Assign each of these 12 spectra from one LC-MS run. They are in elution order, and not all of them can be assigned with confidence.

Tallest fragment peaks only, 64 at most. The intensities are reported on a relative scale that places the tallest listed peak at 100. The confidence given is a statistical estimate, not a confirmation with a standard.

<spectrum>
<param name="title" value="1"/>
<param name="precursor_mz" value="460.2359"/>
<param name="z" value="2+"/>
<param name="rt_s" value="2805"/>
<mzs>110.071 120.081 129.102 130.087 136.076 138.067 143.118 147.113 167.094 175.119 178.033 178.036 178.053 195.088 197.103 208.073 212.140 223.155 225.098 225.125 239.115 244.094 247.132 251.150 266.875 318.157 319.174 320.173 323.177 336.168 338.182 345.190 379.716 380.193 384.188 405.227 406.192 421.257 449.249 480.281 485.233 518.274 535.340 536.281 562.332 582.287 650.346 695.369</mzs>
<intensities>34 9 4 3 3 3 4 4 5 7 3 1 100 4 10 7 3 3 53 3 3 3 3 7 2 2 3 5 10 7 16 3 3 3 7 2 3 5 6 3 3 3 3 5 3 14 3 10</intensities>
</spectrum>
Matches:
  SHLPTHLD	very strong
Explained intensity: 48%
Ions assigned: b2 (225.098), Imm-H (110.071), b3 (338.182), y5 (582.287), a2 (197.103), y6 (695.369), y3 (384.188), int HL (251.150), int PTH (336.168), int HLPT (449.249), b3-H2O (320.173), b5 (536.281), y2 (247.132), y4 (485.233), int HL-CO (223.155), int TH (239.115), b5-H2O (518.274), int PTH-H2O (318.157)

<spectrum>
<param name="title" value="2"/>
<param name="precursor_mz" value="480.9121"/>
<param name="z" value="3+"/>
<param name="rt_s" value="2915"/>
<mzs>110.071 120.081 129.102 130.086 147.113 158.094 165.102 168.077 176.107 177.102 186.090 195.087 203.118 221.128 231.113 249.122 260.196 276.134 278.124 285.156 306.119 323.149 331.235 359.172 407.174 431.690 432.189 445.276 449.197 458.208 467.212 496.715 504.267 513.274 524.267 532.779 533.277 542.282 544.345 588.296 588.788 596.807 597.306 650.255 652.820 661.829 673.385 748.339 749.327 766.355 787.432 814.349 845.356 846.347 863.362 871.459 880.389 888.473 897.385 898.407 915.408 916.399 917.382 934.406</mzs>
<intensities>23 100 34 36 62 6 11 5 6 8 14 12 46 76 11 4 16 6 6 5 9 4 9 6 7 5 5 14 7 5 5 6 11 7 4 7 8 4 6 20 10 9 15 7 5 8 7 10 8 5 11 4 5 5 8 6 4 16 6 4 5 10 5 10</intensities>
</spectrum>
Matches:
  TFQGHT[-18.0106]NEVNAIK	weak
  T[-18.0106]FQGHTNEVNAIK	very weak
Too few site-determining ions to place the modification firmly.
Ions assigned (top candidate): Imm-F (120.081), a2 (221.128), y1 (147.113), y1-NH3 (130.086), y1-H2O (129.102), Imm-H (110.071), y11-NH3^2 (588.296), y2 (260.196), y4 (445.276), int GH (195.087), y7 (787.432), y9^2 (504.267), b2-H2O (231.113), y3 (331.235), y11^2 (596.807), y10^2 M+1 (533.277), y12-NH3^2 (661.829), y6 (673.385), y10^2 (532.779), b8^2 (449.197), int GHT[-18.0106] (278.124), b3-H2O (359.172), b8 (897.385), int FQ (276.134), y5 (544.345), int VNA (285.156), b2 (249.122), y10-NH3^2 (524.267), int QGH (323.149)

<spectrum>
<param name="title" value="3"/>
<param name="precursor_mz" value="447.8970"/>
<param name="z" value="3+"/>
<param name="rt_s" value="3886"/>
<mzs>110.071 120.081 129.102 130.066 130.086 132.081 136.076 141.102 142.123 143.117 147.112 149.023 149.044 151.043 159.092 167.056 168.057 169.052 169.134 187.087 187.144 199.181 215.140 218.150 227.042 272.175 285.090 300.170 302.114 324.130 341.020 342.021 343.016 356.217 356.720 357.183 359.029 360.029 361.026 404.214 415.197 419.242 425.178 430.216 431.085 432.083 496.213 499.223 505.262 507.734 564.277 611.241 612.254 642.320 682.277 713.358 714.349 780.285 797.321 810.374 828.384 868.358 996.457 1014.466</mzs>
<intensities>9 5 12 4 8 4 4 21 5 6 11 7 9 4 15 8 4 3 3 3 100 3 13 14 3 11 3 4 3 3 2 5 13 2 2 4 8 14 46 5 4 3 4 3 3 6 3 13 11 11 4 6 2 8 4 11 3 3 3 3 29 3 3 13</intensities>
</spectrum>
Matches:
  TIIWDAHTGEAK	very strong
Explained intensity: 58%
Ions assigned: a2 (187.144), y8 (828.384), Imm-W (159.092), y2 (218.150), y9-NH3^2 (499.223), b2 (215.140), y9 (1014.466), y1-H2O (129.102), y5 (505.262), y7 (713.358), y1 (147.112), y9^2 (507.734), int IW-CO (272.175), Imm-H (110.071), y1-NH3 (130.086), y6 (642.320), y4 (404.214), int DAHT (425.178), int IW (300.170), y7^2 (357.183), y10^2 (564.277), int IWD (415.197), y8-H2O (810.374), int WD (302.114), int DAH (324.130), y9-H2O (996.457)

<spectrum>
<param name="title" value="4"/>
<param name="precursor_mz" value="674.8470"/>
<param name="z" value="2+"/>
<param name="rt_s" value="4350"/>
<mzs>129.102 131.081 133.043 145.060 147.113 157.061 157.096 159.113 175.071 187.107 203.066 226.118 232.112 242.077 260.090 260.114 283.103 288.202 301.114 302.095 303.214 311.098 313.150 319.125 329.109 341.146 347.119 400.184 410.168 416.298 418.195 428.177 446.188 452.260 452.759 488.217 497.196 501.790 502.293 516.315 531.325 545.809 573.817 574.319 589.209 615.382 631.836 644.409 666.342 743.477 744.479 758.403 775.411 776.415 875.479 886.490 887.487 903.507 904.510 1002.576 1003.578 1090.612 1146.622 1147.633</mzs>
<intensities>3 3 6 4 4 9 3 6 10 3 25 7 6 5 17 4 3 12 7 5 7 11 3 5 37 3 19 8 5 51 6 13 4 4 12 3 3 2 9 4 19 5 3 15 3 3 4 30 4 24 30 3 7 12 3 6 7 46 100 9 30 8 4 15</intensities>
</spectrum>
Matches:
  SDGSVC[+57.0215]VLDLRK	very strong
Explained intensity: 50%
Ions assigned: y3 (416.298), y7 (903.507), b4-H2O (329.109), y5 (644.409), b2 (203.066), y6 (743.477), b4 (347.119), y4 (531.325), b3 (260.090), b5-H2O (428.177), a2 (175.071), y8 (1002.576), y2 (303.214), a5 (418.195), Imm-C(cam) (133.043), int SV-CO (159.113), b3-H2O (242.077), a4 (319.125), int GS (145.060), y1 (147.113), b5 (446.188), y7^2 (452.260), y10 (1146.622), y1-H2O (129.102), y10^2 (573.817), int C[+57.0215]VLD (488.217), int SV (187.107), y8^2 (501.790)

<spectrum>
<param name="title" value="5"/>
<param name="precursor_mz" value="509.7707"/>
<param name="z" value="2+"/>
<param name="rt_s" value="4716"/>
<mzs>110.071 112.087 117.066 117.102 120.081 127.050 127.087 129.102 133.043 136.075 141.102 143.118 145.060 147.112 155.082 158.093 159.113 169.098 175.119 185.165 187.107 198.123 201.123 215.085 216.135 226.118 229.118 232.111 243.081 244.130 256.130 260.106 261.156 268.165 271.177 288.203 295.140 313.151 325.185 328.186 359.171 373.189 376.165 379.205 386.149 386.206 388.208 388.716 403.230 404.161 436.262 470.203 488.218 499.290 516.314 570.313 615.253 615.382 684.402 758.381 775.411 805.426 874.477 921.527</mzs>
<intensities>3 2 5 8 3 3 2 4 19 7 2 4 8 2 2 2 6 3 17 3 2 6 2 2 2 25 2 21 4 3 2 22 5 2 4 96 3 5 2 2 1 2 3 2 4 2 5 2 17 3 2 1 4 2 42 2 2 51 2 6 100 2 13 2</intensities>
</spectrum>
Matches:
  GSVC[+57.0215]VLDLR	very strong
Explained intensity: 86%
Ions assigned: y6 (775.411), y2 (288.203), y5 (615.382), y4 (516.314), b3-H2O (226.118), int VC[+57.0215] (260.106), int VC[+57.0215]-CO (232.111), Imm-C(cam) (133.043), y3 (403.230), y1 (175.119), y7 (874.477), b2 (145.060), y6-NH3 (758.381), int SV-CO (159.113), y6^2 (388.208), a2 (117.066), int C[+57.0215]VLD (488.218), b4-H2O (386.149), y2-NH3 (271.177), b3 (244.130), b2-H2O (127.050), a4 (376.165), int SV-H2O (169.098), b4 (404.161), y6-H2O^2 (379.205), int C[+57.0215]VL (373.189), y4-NH3 (499.290), y1-NH3 (158.093), int VLD (328.186), y3-NH3 (386.206), a3 (216.135), int LD-CO (201.123), Imm-R-NH3 (112.087), int LD (229.118), int SV (187.107), int VC[+57.0215]V (359.171)

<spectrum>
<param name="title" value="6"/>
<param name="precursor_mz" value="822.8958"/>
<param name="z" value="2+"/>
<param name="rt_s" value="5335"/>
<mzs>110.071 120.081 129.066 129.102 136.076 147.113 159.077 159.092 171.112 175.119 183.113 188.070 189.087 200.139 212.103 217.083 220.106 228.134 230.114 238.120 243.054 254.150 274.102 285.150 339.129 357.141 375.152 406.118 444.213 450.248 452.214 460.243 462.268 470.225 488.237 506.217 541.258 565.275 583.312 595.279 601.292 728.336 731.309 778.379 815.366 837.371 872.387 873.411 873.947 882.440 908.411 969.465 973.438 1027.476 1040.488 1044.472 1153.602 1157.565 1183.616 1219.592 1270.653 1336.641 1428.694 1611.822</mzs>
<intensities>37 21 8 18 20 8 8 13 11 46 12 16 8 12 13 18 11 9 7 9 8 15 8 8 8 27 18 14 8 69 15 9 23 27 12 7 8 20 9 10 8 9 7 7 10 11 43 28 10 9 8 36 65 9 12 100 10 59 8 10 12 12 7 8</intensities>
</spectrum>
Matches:
  SEGTLLATGSYDGFAR	very strong
Explained intensity: 57%
Ions assigned: y10 (1044.472), y4 (450.248), y9 (973.438), y11 (1157.565), y1 (175.119), y8 (872.387), b4-H2O (357.141), b5-H2O (470.225), Imm-F (120.081), y5 (565.275), Imm-Y (136.076), b2 (217.083), b4 (375.152), int ATG-H2O (212.103), b5 (488.237), y12 (1270.653), y7 (815.366), y6 (728.336), a5 (460.243), b6-H2O (583.312), int GT (159.077), a2 (189.087), b3 (274.102), y14 (1428.694), int ATG (230.114)

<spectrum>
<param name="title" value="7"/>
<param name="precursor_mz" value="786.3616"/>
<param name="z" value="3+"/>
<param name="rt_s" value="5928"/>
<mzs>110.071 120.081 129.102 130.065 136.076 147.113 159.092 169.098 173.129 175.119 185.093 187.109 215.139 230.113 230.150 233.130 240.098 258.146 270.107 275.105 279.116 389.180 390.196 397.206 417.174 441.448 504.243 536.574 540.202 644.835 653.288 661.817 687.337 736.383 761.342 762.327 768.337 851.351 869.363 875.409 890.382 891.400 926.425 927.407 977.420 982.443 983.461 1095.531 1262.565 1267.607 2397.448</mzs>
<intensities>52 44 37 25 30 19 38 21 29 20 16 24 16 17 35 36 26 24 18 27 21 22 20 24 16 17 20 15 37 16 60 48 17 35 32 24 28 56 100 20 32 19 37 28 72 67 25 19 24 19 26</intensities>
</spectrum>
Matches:
  [+57.0215]-SEHEISEIIDGLSEQENNEK	weak
  SEH[+57.0215]EISEIIDGLSEQENNEK	very weak
  SE[+57.0215]HEISEIIDGLSEQENNEK	very weak
Too few site-determining ions to place the modification firmly.
Ions assigned (top candidate): b7 (869.363), y8 (977.420), b8 (982.443), b5 (653.288), b7-H2O (851.351), Imm-H (110.071), b4 (540.202), y1-H2O (129.102), y7 (890.382), y6 (761.342), b16^2 (927.407), y2-H2O (258.146), y11 (1262.565), y3 (390.196), y4 (504.243), y1 (147.113), b9 (1095.531)

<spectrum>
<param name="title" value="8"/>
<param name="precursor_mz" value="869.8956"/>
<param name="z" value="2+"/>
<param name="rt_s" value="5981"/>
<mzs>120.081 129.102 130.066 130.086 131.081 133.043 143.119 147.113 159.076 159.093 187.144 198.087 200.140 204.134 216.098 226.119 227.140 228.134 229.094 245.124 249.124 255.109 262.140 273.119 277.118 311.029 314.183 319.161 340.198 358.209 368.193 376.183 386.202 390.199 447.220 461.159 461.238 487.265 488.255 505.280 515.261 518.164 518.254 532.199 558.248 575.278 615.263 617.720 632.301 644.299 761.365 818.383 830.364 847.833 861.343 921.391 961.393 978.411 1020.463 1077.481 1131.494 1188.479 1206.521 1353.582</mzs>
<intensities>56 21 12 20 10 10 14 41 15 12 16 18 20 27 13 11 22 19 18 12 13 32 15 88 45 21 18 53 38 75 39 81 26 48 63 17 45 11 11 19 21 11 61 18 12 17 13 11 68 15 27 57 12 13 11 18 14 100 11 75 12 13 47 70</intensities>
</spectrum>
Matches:
  GTGGIFEVC[+57.0215]WNAAGD[+57.0215]K	weak
Ions assigned: y8 (978.411), b4 (273.119), y3 (376.183), a5 (358.209), y9 (1077.481), y11 (1353.582), y6 (632.301), y4 (447.220), y5 (518.254), y7 (818.383), Imm-F (120.081), y2 (319.161), int IFE (390.199), y10 (1206.521), int FE (277.118), y1 (147.113), b5-H2O (368.193), b4-H2O (255.109), b5 (386.202), y1-H2O (129.102), b6-H2O (515.261), y1-NH3 (130.086), int GGI (228.134), int C[+57.0215]WNA (532.199), b3-H2O (198.087), int C[+57.0215]WN (461.159), b7-H2O (644.299), b2 (159.076), b3 (216.098), int FE-CO (249.124), a4 (245.124), Imm-W (159.093), Imm-C(cam) (133.043), a2 (131.081)

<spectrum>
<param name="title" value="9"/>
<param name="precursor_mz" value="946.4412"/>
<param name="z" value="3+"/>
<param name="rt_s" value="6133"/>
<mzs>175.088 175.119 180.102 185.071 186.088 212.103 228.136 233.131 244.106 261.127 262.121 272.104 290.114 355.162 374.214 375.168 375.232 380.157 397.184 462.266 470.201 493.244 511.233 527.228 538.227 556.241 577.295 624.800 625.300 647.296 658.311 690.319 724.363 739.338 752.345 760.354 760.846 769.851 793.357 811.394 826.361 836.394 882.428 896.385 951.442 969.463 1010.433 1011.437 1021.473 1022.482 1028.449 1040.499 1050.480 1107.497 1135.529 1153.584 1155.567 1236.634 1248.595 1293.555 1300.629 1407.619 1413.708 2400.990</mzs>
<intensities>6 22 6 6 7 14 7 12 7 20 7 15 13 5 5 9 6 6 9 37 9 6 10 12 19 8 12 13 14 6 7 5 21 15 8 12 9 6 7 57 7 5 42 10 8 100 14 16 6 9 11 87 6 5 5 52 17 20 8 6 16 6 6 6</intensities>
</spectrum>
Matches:
  W[+15.9949]SPTGPGTNNPNANLM[+15.9949]LASASFDSTVR	moderate
Ions assigned: y9 (969.463), y10 (1040.499), y7 (811.394), y11 (1153.584), y8 (882.428), y4 (462.266), y1 (175.119), y6 (724.363), int LM[+15.9949] (261.127), y12 (1300.629), b10-H2O M+1 (1011.437), b2-H2O (272.104), int NP (212.103), b10-H2O (1010.433), b2 (290.114), int LM[+15.9949]-CO (233.131), y5 (577.295), b5-H2O (527.228), b10 (1028.449), b9-H2O (896.385), b4-H2O (470.201), int NLM[+15.9949] (375.168), y10-H2O (1022.482), int NPNA (397.184), y9-H2O (951.442), int NA (186.088), int NL (228.136), a2 (262.121), y3 (375.232), a1 (175.088), b13-NH3 (1293.555), y13 (1413.708), int LM[+15.9949]L (374.214), b11-H2O (1107.497)

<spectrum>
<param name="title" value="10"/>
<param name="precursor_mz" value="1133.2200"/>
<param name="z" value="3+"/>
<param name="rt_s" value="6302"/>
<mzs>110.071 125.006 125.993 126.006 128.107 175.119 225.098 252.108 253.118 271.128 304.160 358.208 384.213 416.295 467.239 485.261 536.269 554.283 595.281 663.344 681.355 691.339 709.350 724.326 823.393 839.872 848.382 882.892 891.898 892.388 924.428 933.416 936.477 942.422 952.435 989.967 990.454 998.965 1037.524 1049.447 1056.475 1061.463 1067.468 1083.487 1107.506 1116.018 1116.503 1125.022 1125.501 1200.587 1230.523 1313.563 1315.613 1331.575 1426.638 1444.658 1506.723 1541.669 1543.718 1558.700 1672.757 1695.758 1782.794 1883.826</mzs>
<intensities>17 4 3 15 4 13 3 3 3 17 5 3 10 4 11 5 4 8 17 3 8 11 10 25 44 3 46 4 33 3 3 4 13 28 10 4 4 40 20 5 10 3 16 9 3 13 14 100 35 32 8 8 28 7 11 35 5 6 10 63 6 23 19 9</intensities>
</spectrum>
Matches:
  GTGGIFEVC[+57.0215]WNAAGDKVGASASDGSVC[+57.0215]VLDLRK with an M+1 precursor	very weak
  AAEIDC[+57.0215]QDIEERLGHLQSSWDTLREAAAGR	very weak
The evidence is split between these peptides.
Ions assigned (top candidate): y3 (416.295), b10 (1107.506)

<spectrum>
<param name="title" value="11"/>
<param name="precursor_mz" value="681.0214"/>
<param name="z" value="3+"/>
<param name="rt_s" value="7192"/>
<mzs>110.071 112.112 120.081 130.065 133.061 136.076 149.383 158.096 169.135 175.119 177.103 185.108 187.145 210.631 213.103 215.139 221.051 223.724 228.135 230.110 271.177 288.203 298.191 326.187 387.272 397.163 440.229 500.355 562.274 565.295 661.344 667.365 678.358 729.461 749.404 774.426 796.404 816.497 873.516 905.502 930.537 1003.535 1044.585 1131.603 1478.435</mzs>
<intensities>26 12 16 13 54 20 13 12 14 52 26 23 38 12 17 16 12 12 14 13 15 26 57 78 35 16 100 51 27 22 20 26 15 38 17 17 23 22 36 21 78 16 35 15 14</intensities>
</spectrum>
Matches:
  [+26.0157]-IWNLNENSNGGSTQLVLR	moderate
Ions assigned: b3 (440.229), b2 (326.187), y9 (930.537), a2 (298.191), y1 (175.119), y4 (500.355), y6 (729.461), y8 (873.516), y10 (1044.585), y3 (387.272), y2 (288.203), b5 (667.365), b6 (796.404), y7 (816.497), y2-NH3 (271.177), y11 (1131.603), int NL (228.135), a1 (112.112)

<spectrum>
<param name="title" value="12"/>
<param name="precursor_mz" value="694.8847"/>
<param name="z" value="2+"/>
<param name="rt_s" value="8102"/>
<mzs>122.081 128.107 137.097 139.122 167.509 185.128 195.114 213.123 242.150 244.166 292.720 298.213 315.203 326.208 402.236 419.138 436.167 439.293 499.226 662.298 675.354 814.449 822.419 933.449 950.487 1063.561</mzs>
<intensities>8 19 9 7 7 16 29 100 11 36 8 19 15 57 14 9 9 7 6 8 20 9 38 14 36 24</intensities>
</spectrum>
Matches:
  [+42.0106]-IGLIQFC[+57.0215]LSAPK	strong
Explained intensity: 87%
Ions assigned: b2 (213.123), b3 (326.208), y7 (822.419), y2 (244.166), y8 (950.487), b2-H2O (195.114), y9 (1063.561), y6 (675.354), a3 (298.213), a1 (128.107), a2 (185.128), y3 (315.203), y8-NH3 (933.449), y4 (402.236), int IQ (242.150), int QFC[+57.0215] (436.167), b4 (439.293)

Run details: Source species: Mus musculus. Sample conditions: strain: Flp-In T-REx 293; material: cells; genotype: TBLR1 knockout; treatment: bait: wild-type TBLR1-mCherry. Digestion enzyme: trypsin. MS/MS fragmentation: HCD.